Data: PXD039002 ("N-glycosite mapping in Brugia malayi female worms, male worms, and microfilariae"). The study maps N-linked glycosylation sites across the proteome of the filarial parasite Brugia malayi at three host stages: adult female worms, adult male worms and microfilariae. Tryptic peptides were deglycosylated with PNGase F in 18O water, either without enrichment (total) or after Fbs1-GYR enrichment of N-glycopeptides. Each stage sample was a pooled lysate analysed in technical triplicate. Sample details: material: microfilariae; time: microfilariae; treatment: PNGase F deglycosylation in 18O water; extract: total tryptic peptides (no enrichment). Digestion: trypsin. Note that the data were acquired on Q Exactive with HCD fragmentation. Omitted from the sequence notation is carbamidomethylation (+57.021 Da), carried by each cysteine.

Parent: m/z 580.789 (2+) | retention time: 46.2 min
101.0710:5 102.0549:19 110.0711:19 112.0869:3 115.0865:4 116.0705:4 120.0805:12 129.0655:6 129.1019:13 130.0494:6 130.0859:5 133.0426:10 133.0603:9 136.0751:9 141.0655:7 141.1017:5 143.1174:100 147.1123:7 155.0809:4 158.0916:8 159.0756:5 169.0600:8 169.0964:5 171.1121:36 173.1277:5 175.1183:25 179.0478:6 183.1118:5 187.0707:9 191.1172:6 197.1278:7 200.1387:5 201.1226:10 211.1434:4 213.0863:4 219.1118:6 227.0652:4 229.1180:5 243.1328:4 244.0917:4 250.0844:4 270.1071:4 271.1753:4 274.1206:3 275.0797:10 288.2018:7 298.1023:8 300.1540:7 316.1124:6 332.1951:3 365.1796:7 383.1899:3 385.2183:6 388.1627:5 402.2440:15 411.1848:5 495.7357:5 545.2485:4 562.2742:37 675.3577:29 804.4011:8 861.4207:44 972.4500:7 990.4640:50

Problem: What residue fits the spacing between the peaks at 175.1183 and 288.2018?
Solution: Spacing 113.0835 -> leucine or isoleucine (L/I), residue mass 113.0841.

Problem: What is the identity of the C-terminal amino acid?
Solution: R, that is, arginine.

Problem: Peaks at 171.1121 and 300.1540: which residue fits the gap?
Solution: A residue mass of 129.0426, that of glutamate (E), matches the observed gap of 129.0419.

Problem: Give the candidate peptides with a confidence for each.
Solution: AVEGELCNLR
Chance of being right: 99%

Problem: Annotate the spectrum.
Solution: 143.1174 is a(2) | 990.4640 is y(8) | 861.4207 is y(7) | 562.2742 is y(4) | 171.1121 is b(2) | 675.3577 is y(5) | 175.1183 is y(1) | 102.0549 is immonium E | 402.2440 is y(3) | 201.1226 is internal-VE-CO | 275.0797 is internal-CN | 133.0426 is immonium C(cam) | 187.0707 is internal-EG | 158.0916 is y(1)-NH3 | 169.0600 is internal-EG-H2O | 804.4011 is y(6) | 298.1023 is internal-EGE-H2O | 288.2018 is y(2) | 972.4500 is y(8)-H2O | 300.1540 is b(3) | 316.1124 is internal-EGE | 385.2183 is y(3)-NH3 | 159.0756 is internal-EG-CO | 495.7357 is y(8) 2+ | 229.1180 is internal-VE | 388.1627 is internal-LCN | 545.2485 is y(4)-NH3 | 243.1328 is internal-EL | 271.1753 is y(2)-NH3 | 274.1206 is internal-LC | 112.0869 is immonium R-NH3

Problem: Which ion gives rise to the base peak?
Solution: The ion at m/z 143.1174 is a(2), corresponding to the first 2 residues (AV), charge 1+, minus CO.

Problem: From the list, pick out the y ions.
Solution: y1, y2, y3, y4, y5, y6, y7 and y8.

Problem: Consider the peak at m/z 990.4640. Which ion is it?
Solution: m/z 990.4640 is labelled y(8), which refers to the last 8 residues (EGELCNLR), charge 1+.

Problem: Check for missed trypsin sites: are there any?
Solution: No site was missed.